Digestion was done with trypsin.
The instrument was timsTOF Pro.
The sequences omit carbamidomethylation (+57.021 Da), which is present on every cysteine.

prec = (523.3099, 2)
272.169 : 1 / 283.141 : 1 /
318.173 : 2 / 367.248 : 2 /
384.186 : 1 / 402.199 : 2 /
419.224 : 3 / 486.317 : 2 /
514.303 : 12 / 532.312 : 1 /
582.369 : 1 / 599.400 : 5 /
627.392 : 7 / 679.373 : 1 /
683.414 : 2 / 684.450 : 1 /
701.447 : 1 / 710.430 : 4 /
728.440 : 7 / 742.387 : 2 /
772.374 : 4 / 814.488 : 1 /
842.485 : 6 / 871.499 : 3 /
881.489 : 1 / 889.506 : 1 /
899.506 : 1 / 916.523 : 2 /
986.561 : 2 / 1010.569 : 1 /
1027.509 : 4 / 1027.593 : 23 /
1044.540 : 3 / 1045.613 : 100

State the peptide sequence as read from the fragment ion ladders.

For precursor m/z 523.3099 and charge 2+: neutral mass 1044.605 Da.

y series read C-terminus first; origin at water plus a proton (19.018):
y(n) 318.173: +299.155 = a mass that would fit L/I + W
y(n) 419.224: +101.051 = T
y(n) 532.312: +113.088 = L/I
y(n) 679.373: +147.061 = F
y(n) 889.506: +210.133 = a mass that would fit L/I + P
Gap between the last y ion and the whole peptide (MH+): 156.11 = R

The b series goes from the N-terminus, and its starting value is a proton (1.007):
b(n) 367.248: +366.241 = a stretch of undetermined residues
b(n) 514.303: +147.055 = F
b(n) 627.392: +113.089 = L/I
b(n) 728.440: +101.048 = T
b(n) 842.485: +114.045 = N
b(n) 899.506: +57.021 = G
Mass difference, last b ion to MH+ minus H2O: 128.10 = K

These singly charged ions give only part of the sequence: R[210.133 Da]FLTNGK. L = Leu or Ile.

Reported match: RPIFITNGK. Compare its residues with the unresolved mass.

210.133 = PI (calculated 210.137)
The whole peptide comes to 1044.608 Da, against 1044.605 measured.

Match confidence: confident, 99%
Identified fragments: 318.17 (y3) | 367.25 (b3) | 402.20 (y4-NH3) | 419.22 (y4) | 486.32 (a4) | 514.30 (b4) | 532.31 (y5) | 599.40 (a5) | 627.39 (b5) | 679.37 (y6) | 710.43 (b6-H2O) | 728.44 (b6) | 814.49 (a7) | 842.49 (b7) | 871.50 (y8-H2O) | 881.49 (b8-H2O) | 889.51 (y8) | 899.51 (b8) | 1045.61 (prec)